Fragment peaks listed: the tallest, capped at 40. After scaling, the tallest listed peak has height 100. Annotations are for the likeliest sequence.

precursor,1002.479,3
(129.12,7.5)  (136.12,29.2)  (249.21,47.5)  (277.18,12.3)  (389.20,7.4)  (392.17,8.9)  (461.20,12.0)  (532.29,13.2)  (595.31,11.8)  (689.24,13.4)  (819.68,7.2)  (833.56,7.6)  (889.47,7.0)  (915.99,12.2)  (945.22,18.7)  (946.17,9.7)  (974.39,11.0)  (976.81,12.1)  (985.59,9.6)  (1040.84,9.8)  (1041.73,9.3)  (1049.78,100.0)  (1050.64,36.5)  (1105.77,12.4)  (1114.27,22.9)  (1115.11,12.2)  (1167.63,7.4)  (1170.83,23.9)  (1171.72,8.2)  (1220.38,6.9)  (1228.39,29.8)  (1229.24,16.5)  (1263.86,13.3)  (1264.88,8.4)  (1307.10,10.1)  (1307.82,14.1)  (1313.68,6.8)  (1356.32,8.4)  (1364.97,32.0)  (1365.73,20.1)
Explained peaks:
- y3 +WQK, 461.20
- y4 +A, 532.29
- y10, 1313.68
- y17++, 1049.78
- y22++, 1307.82
- y23++ +D, 1364.97
- b2 +YI, 277.18
- b3 +D, 392.17
- y1-H2O, 129.12
- y18-H2O++, 1105.77
- y23-H2O++, 1356.32
- b8-H2O, 889.47
- a2, 249.21
- y15++ or b17++, 945.22
- y20++ or b21-H2O++, 1228.39
- immonium Y, 136.12
Ranking:
  YIDSADLEPITSQ[Deamidated]EEPVRYHEAWQK (confidence 0.75)
  YIDSADLEPITSQEEPVRYHEAWQK picked at isotope +1 (confidence 0.10)
Either deamidation, or the instrument picked a heavier isotope.
Source protein: CTP synthase 1 (CTPS1, P17812)
Residues: 336-360
Precursor neutral mass: 3004.415 Da

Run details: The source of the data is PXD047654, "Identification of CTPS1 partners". Biological source: Homo sapiens. Sample conditions: strain: HEK293T; material: cells; extract: GFP-Trap immunoprecipitate, on-bead tryptic digest. The digestion used trypsin. The mass spectrometer used was Orbitrap Fusion, with HCD as the fragmentation method. Fragment m/z values are accurate only to about 0.5.